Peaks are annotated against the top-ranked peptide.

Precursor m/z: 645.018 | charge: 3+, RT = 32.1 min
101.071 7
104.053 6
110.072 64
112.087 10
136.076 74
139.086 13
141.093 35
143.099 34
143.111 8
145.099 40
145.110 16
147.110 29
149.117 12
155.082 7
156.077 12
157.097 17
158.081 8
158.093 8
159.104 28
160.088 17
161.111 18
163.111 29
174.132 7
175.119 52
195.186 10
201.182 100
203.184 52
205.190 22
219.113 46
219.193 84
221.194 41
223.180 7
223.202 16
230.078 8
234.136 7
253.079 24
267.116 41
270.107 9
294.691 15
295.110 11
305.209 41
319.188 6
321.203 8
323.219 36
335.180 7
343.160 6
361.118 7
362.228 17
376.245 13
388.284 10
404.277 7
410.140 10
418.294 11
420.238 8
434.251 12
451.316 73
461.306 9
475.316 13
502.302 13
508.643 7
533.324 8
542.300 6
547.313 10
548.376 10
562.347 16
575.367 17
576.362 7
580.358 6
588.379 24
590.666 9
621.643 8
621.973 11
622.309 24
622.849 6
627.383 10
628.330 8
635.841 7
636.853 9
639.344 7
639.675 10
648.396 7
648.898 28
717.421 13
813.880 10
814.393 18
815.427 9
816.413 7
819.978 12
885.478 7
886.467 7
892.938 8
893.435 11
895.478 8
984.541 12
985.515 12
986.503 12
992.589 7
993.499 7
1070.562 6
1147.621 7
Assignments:
mz,ion
451.316,y1 +K[iTRAQ8plex]
588.379,y2 +H
294.691,y2++
717.421,y3 +E
575.367,y4++ +K[iTRAQ8plex]
648.898,y5++ +F
508.643,y7+++ +NI
819.978,y8++ +D
885.478,y9++ +M
590.666,y9+++
295.110,b2 +YM
410.140,b3 +D
267.116,a2
639.344,precursor-NH3+++
343.160,int(DNI)
361.118,int(MDN)
104.053,immonium M
110.072,immonium H
136.076,immonium Y
639.675,precursor-NH3+++ 13C
Candidates, best first:
- YMDNIFK[iTRAQ8plex]EHK[iTRAQ8plex]	probable, 95%
Mods: an iTRAQ 8-plex tag on K7 and an iTRAQ 8-plex tag on K10
Elemental formula: C74[13C]14H137N21[15N]2O23S
Share of listed intensity explained: 25%
Bond coverage: 8 of 9
Neutral mass: 1932.032 Da
Order not shown by the fragments: N4-I5

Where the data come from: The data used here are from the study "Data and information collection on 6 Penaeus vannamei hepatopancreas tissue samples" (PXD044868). The sample comes from Penaeus vannamei. Conditions of this sample: material: hepatopancreas; treatment: white spot syndrome virus infection; time: 12 h post infection. The sample was digested using trypsin. Instrument used: Q Exactive HF.